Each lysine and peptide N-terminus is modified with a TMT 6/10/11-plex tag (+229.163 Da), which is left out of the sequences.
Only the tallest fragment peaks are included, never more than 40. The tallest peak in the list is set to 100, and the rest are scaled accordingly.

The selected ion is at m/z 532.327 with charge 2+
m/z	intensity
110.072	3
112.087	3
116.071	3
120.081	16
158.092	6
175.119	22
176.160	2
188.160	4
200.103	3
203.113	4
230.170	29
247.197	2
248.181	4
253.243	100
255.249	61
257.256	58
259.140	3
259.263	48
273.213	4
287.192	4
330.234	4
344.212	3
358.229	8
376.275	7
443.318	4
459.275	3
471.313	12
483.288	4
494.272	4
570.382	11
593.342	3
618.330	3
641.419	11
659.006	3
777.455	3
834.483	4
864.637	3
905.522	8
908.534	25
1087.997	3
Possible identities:
* GAIVAFTR | confident
Intensity explained: 28%
Backbone bonds with an ion: 6 of 7
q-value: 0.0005
Precursor neutral mass: 1062.639 Da
Assigned peaks: immonium R-NH3 112.087, immonium F 120.081, y1-NH3 158.092, y1 175.119, whole tag 230.170, y2-NH3 259.140, b1 287.192, a2 330.234, b2 358.229, a3 443.318, b3 471.313, y4 494.272, b4 570.382, y5 593.342, b5 641.419, y7 777.455

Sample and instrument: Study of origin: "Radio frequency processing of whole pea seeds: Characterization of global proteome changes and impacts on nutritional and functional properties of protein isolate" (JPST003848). This one is from Lathyrus oleraceus subsp. oleraceus. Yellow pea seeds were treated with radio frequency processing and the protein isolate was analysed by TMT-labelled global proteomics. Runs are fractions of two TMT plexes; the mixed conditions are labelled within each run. Conditions of this sample: material: seed protein isolate. Digestion enzyme: trypsin. The peptides were measured on Q Exactive.